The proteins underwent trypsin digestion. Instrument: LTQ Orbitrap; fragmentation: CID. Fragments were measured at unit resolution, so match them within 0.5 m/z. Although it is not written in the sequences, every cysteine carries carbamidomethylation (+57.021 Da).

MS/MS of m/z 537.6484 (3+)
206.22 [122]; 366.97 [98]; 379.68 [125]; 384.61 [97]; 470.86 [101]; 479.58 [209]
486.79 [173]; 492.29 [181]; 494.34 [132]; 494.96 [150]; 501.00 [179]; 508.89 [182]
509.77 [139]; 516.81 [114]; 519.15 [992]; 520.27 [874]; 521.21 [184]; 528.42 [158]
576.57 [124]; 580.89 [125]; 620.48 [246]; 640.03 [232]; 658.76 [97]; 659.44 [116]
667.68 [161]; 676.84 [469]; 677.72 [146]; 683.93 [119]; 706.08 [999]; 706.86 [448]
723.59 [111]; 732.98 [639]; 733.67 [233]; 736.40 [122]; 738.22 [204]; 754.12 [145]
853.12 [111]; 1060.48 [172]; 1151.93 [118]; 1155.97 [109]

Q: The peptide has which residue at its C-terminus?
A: Lysine, i.e. K.

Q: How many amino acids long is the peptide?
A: It has 14 residues.

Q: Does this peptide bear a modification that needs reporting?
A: No modification to report.

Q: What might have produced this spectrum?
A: SLKKGPFVDEHLIK (prob. 99%)

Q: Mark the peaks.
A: 379.68: b7++, 486.79: b9++, 501.00: y8++, 508.89: y13+++, 676.84: b12++, 706.08: y12++, 732.98: b13++, 736.40: y6-H2O

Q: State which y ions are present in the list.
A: y8, y12 and y13.